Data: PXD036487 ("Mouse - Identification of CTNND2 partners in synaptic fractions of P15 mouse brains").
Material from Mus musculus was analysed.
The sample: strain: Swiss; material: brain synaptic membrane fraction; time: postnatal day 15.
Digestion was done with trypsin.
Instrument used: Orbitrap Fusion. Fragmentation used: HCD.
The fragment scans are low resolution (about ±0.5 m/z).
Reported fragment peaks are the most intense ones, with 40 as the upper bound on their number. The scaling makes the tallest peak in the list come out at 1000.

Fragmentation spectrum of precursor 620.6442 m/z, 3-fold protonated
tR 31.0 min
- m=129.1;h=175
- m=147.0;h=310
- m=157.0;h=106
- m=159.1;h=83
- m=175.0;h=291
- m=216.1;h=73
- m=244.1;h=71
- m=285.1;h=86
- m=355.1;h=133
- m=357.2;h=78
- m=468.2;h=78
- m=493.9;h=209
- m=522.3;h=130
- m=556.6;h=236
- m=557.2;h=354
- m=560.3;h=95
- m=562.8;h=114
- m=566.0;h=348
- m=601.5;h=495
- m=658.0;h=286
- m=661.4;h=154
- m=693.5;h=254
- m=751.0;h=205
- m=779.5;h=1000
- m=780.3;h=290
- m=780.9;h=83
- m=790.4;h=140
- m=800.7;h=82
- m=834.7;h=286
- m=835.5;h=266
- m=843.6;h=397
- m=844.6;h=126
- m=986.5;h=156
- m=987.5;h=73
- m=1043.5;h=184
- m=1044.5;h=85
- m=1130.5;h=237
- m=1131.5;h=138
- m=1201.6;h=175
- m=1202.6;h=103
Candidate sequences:
- SSQGDALASGPVETGPMKK: near certain
Modifications: none
Precursor error: +0.7 ppm
Matched intensity: 73%
Backbone bonds with an ion: 13 of 18
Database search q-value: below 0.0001
Protein match: Serine/threonine-protein kinase mTOR (Mtor, Q9JLN9)
Residues: 1239-1257
Stretches of unproven order: P11-V12, G15-K18
Annotated peaks:
- m=129.1;h=175 y1-H2O
- m=147.0;h=310 y1
- m=157.0;h=106 b2-H2O
- m=159.1;h=83 unknown
- m=175.0;h=291 b2
- m=216.1;h=73 unknown
- m=244.1;h=71 unknown
- m=285.1;h=86 b3-H2O
- m=355.1;h=133 unknown
- m=357.2;h=78 unknown
- m=468.2;h=78 unknown
- m=493.9;h=209 y9(2+)
- m=522.3;h=130 y10(2+)
- m=556.6;h=236 unknown
- m=557.2;h=354 unknown
- m=560.3;h=95 y5
- m=562.8;h=114 y17(3+)
- m=566.0;h=348 y11(2+)
- m=601.5;h=495 y12(2+)
- m=658.0;h=286 y13(2+)
- m=661.4;h=154 y6
- m=693.5;h=254 y14(2+)
- m=751.0;h=205 y15(2+)
- m=779.5;h=1000 y16(2+)
- m=780.3;h=290 unknown
- m=780.9;h=83 unknown
- m=790.4;h=140 y7
- m=800.7;h=82 unknown
- m=834.7;h=286 unknown
- m=835.5;h=266 unknown
- m=843.6;h=397 y17(2+)
- m=844.6;h=126 unknown
- m=986.5;h=156 y9
- m=987.5;h=73 y9 M+1
- m=1043.5;h=184 y10
- m=1044.5;h=85 y10 M+1
- m=1130.5;h=237 y11
- m=1131.5;h=138 y11 M+1
- m=1201.6;h=175 y12
- m=1202.6;h=103 y12 M+1